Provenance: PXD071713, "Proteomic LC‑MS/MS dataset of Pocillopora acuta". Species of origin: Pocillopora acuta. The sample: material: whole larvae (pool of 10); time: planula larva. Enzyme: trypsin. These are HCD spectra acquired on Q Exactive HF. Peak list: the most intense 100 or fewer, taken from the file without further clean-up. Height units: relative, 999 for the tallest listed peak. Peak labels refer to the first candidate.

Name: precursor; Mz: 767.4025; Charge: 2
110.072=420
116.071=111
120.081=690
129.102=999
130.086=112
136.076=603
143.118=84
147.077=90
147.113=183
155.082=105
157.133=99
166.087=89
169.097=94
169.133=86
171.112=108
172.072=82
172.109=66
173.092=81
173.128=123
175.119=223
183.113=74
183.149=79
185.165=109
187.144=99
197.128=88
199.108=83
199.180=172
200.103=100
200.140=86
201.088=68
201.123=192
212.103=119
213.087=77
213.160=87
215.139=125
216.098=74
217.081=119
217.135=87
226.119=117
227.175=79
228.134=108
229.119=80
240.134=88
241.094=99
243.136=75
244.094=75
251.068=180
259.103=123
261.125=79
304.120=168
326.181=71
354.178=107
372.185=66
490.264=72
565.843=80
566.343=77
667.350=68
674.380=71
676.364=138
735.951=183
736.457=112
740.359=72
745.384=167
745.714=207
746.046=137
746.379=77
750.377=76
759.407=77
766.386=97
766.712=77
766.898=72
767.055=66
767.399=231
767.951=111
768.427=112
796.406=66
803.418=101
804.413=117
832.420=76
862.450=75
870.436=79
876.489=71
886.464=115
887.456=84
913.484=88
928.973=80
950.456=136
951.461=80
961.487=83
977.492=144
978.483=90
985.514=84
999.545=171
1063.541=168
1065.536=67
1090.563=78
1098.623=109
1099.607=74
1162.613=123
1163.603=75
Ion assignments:
767.399  precursor(2+)
201.123  y2-H2O
999.545  y9-CH4SO
1063.541  y9
950.456  y8
1162.613  y10
259.103  b3
886.464  y8-CH4SO
354.178  b4-H2O
803.418  y7
241.094  b3-H2O
172.072  b2
951.461  y8 13C
490.264  y4
674.380  y6
372.185  b4
Match: GNSIVIM(+15.99)EALDRIS
ID confidence: strong, 90%
Mods: oxidation on M7
Molecular formula: C64H112N18O23S
Monoisotopic mass: 1532.7868 Da
Backbone bonds with an ion: 8 of 13
Observed mass: 1532.790 Da
Order not shown by the fragments: G1-N2, A9-L10, D11-S14